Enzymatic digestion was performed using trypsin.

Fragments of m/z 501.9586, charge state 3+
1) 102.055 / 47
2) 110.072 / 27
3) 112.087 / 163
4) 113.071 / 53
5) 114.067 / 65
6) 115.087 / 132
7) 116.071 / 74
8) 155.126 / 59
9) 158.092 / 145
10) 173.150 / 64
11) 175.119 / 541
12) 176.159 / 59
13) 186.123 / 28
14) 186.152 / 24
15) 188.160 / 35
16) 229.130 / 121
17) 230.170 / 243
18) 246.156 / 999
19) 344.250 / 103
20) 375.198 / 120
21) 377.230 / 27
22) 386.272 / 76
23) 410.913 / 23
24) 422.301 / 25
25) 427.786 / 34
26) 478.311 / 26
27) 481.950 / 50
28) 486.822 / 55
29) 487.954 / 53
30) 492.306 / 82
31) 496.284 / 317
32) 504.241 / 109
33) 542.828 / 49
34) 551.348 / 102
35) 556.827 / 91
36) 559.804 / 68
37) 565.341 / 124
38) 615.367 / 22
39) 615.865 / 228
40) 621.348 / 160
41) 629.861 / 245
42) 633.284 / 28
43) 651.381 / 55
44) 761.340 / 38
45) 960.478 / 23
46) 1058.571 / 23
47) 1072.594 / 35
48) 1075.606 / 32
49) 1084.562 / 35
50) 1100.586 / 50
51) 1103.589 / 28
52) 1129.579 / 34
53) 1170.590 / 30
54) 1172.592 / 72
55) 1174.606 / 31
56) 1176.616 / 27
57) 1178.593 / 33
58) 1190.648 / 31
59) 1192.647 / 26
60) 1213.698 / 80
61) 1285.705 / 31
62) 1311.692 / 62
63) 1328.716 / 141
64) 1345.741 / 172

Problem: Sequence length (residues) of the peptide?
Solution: 8 residues long.

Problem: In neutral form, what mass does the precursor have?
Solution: Mass (neutral) 1502.854 Da, computed as (m/z − 1.00728) × 3.

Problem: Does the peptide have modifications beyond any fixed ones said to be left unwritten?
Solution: Yes: a TMT 6/10/11-plex tag on the N-terminus and a TMT 6/10/11-plex tag on K2.

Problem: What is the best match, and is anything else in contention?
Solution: [+229.1629]-RK[+229.1629]QEEEAR
How sure: 99%

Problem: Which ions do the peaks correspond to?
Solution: 175.119 -> y1 | 246.156 -> y2 | 375.198 -> y3 | 504.241 -> y4 | 633.284 -> y5 | 761.340 -> y6 | 559.804 -> y7^2 | 386.272 -> b1 | 565.341 -> b5^2 | 629.861 -> b6^2 | 158.092 -> y1-NH3 | 229.130 -> y2-NH3 | 1100.586 -> y7-H2O | 427.786 -> b3-NH3^2 | 492.306 -> b4-NH3^2 | 556.827 -> b5-NH3^2 | 621.348 -> b6-NH3^2 | 496.284 -> precursor-NH3^3 | 615.367 -> K[+229.1629]QE internal | 102.055 -> immonium E | 112.087 -> immonium R-NH3 | 230.170 -> intact tag

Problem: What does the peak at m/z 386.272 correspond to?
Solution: For m/z 386.272, the assignment is b1: the first residue (R), charge 1+.

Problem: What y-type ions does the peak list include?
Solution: y1, y2, y3, y4, y5, y6 and y7.

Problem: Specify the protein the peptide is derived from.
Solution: Photoreceptor ankyrin repeat protein (ANKRD33, Q7Z3H0), residues 441 to 448 (not unique: other genes encoding it, 1).